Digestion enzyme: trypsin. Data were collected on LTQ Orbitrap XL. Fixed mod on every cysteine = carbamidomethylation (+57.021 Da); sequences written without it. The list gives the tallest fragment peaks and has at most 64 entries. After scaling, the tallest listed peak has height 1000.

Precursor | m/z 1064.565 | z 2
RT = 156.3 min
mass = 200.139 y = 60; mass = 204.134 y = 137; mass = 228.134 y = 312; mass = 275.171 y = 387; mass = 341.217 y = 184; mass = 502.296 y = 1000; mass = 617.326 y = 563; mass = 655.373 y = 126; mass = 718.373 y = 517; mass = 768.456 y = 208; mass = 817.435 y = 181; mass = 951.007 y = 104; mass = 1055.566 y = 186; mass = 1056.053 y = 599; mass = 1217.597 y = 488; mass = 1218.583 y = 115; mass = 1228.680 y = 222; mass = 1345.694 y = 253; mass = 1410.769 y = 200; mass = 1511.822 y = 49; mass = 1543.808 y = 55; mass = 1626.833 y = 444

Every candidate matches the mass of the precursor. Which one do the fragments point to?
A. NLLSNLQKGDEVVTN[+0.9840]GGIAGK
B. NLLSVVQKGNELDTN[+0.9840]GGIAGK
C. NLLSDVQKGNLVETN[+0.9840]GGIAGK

It's A: NLLSNLQKGDEVVTN[+0.9840]GGIAGK. b and y ion matches: 15 for A, 11 for B and 11 for C.

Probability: 99%
Fragment assignments: 204.134: y2, 275.171: y3, 502.296: y6, 617.326: y7, 718.373: y8, 817.435: y9, 1217.597: y13, 1345.694: y14, 951.007: y19²⁺, 228.134: b2, 341.217: b3, 655.373: b6, 1410.769: b13, 1511.822: b14, 1626.833: b15, 200.139: a2, 1055.566: prec-H2O²⁺, 1056.053: prec-NH3²⁺